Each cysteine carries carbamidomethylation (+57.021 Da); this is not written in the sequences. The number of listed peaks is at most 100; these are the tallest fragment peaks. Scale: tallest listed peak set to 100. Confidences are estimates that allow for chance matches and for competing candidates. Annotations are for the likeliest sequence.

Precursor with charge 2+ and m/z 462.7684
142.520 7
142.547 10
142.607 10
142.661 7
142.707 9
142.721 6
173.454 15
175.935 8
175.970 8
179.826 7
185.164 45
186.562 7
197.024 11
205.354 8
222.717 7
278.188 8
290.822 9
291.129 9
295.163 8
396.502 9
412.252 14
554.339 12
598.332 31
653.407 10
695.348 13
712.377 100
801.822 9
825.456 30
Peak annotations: 185.164 a2, 412.252 y3, 598.332 y4, 695.348 y5-NH3, 712.377 y5, 825.456 y6
Best candidate: VINWVQR[Label:13C(6)15N(4)]
Probability correct: 0.99
Mods: a heavy SILAC label on R7
Formula: C36[13C]6H67N9[15N]4O10
Share of listed intensity explained: 54%
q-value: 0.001
From protein: Influenza virus NS1A-binding protein (IVNS1ABP, Q9Y6Y0)
Protein positions: 198-204
Organism: Homo sapiens

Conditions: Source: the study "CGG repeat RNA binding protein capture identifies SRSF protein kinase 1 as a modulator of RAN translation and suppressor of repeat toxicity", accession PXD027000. Sampled organism(s): Homo sapiens. The enzyme used for digestion was trypsin. Mass spectrometer Orbitrap Fusion, fragmentation HCD.